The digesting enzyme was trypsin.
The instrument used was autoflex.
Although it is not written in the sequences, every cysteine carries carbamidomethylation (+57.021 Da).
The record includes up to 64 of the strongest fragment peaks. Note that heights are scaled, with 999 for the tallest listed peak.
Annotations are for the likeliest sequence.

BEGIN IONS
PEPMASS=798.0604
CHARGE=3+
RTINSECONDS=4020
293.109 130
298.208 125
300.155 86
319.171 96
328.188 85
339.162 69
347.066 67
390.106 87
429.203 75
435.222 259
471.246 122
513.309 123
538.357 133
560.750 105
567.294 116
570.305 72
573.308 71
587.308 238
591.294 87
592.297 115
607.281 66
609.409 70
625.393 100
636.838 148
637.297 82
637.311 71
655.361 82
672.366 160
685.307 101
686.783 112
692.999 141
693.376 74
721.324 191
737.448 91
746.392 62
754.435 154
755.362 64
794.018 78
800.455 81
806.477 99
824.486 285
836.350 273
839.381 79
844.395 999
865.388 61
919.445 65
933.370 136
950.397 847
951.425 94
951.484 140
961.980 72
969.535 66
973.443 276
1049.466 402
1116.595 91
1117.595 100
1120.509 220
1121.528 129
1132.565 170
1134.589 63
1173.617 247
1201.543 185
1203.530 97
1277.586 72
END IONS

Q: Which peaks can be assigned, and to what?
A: y3 (319.17), y6 (721.32), y7 (836.35), y8 (950.40), y9 (1049.47), y10 (1120.51), y10^2+ (560.75), b5 (538.36), b6 (609.41), b8 (737.45), b9 (824.49), b11 (1116.60), b12 (1173.62), y8-17 (933.37), y11-18 (1201.54), b9-18 (806.48), b10-18 (969.54), int. NDC (390.11), b11 isotope (1117.60)

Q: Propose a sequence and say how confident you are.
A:
#1 LPLTLAGASYEGVAVNDCIESGR (confidence 99%)

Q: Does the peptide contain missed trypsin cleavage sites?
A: There are none.